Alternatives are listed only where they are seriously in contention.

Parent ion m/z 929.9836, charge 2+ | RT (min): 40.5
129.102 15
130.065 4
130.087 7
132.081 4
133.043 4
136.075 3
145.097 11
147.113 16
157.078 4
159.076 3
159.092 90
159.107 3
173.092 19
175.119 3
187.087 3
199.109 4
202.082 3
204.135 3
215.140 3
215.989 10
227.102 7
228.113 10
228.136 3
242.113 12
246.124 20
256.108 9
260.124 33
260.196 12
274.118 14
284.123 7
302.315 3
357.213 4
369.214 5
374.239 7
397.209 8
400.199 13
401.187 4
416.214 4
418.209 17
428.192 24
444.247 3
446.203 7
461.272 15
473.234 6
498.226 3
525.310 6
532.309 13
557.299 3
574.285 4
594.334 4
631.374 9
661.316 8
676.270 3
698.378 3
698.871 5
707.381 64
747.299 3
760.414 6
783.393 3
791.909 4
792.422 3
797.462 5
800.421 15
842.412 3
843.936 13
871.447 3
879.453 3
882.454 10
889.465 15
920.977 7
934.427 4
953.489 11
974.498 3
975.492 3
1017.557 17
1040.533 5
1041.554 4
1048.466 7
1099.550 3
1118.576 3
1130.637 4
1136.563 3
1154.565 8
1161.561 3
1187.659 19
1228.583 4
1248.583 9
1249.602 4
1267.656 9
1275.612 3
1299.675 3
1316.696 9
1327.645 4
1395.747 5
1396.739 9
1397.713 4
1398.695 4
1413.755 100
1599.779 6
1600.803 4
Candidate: TASWPEGLKEEVASNLK 99%
Modifications: none
Monoisotopic mass: 1857.9472 Da
Bond coverage: 16 of 16
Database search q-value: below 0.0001
Order not fixed by the main ion series: none
Peak annotations: [(147.113, "y1"), (260.196, "y2"), (374.239, "y3"), (461.272, "y4"), (532.309, "y5"), (631.374, "y6"), (760.414, "y7"), (889.465, "y8"), (1017.557, "y9"), (1130.637, "y10"), (1187.659, "y11"), (594.334, "y11^2"), (1316.696, "y12"), (1413.755, "y13"), (707.381, "y13^2"), (800.421, "y14^2"), (843.936, "y15^2"), (879.453, "y16^2"), (173.092, "b2"), (260.124, "b3"), (446.203, "b4"), (842.412, "b8"), (1099.550, "b10"), (1228.583, "b11"), (1327.645, "b12"), (1398.695, "b13"), (1599.779, "b15"), (129.102, "y1-18"), (130.087, "y1-17"), (357.213, "y3-17"), (444.247, "y4-17"), (871.447, "y8-18"), (1299.675, "y12-17"), (1395.747, "y13-18"), (1396.739, "y13-17"), (698.378, "y13-18^2"), (698.871, "y13-17^2"), (791.909, "y14-17^2"), (242.113, "b3-18"), (428.192, "b4-18"), (145.097, "a2"), (418.209, "a4"), (920.977, "precursor-18^2"), (159.076, "int. AS"), (199.109, "int. PE-28"), (202.082, "int. SN"), (227.102, "int. PE"), (228.136, "int. NL"), (246.124, "int. SW-28"), (256.108, "int. SW-18"), (274.118, "int. SW"), (284.123, "int. PEG"), (397.209, "int. PEGL"), (159.092, "immonium W")]

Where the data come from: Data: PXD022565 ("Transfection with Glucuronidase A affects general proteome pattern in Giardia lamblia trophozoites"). Sample: Giardia duodenalis assemblage B. Conditions of this sample: strain: WBC6; material: trophozoites; genotype: wild type (untransfected); medium: modified TYI-S-33. The proteins underwent trypsin digestion. Note that the data were acquired on Q Exactive HF with HCD fragmentation.